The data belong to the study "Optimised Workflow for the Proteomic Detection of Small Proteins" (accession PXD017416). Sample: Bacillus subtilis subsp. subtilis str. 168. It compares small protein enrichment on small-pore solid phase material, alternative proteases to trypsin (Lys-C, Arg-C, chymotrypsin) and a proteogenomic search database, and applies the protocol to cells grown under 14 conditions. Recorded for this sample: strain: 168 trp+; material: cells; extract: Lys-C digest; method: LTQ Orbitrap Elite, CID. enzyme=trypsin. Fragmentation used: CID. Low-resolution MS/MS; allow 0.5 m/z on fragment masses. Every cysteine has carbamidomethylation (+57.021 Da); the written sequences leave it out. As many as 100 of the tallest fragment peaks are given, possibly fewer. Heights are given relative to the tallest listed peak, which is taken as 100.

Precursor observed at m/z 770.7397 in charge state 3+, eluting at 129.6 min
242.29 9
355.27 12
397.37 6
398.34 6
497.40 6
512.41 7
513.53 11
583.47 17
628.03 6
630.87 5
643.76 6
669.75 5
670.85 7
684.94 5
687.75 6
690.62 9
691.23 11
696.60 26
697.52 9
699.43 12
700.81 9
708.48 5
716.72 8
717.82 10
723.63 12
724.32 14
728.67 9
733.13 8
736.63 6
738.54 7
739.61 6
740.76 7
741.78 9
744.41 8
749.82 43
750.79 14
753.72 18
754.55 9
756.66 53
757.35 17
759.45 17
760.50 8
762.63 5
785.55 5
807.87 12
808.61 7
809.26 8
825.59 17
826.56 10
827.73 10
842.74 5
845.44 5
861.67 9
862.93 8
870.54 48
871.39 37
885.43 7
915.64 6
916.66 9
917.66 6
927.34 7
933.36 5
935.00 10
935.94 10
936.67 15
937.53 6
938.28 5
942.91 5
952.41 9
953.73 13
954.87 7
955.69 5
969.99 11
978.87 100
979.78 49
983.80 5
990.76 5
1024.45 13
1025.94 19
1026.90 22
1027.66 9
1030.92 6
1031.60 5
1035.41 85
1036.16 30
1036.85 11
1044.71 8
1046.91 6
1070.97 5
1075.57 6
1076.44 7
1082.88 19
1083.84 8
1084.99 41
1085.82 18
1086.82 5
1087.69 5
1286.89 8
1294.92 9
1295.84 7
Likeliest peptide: [Carbamyl]-VVLSEPRVYAEAQEIADHLK
Confidence: very likely
Modified residues: carbamylation on the N-terminus
Molecular formula: C102H164N28O33
Mass error: -1.9 ppm
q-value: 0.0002
From protein: Cell division protein SepF (sepF, O31728)
Position in protein: 64-83
Taxon: Bacillus subtilis
Annotation: {"397.37": "y3", "512.41": "y4", "583.47": "y5", "696.60": "y6", "825.59": "y7", "953.73": "y8", "1024.45": "y9", "870.54": "y15^2", "935.00": "y16^2", "978.87": "y17^2", "1035.41": "y18^2", "690.62": "y18^3", "1084.99": "y19^2", "723.63": "y19^3", "242.29": "b2", "355.27": "b3", "1286.89": "b11", "1082.88": "b19^2", "936.67": "y8-17", "697.52": "y6 iso1", "826.56": "y7 iso1", "937.53": "y8-17 iso1", "954.87": "y8 iso1"}